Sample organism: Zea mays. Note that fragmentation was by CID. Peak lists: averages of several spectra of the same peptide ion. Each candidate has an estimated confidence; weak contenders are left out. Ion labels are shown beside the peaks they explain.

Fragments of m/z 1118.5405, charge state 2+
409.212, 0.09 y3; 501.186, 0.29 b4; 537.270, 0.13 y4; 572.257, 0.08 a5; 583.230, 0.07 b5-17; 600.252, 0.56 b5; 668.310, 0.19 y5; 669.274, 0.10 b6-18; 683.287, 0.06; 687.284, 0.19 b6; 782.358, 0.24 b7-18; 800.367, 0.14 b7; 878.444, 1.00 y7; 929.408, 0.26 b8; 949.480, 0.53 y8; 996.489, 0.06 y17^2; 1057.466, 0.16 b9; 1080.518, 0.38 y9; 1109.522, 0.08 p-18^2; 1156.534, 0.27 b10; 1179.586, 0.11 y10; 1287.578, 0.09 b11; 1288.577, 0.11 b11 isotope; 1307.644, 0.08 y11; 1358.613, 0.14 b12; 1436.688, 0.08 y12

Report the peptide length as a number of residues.
Residues: 19.

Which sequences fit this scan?
DEQQVSLEQVMAPIMQSFR
Certainty: secure

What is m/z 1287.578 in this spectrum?
m/z 1287.578 is identified as b11, representing the first 11 residues (DEQQVSLEQVM), charge 1+.

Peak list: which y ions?
y3, y4, y5, y7, y8, y9, y10, y11, y12 and y17.

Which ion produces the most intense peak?
Ion y7 is the peak at m/z 878.444: the last 7 residues (PIMQSFR), charge 1+.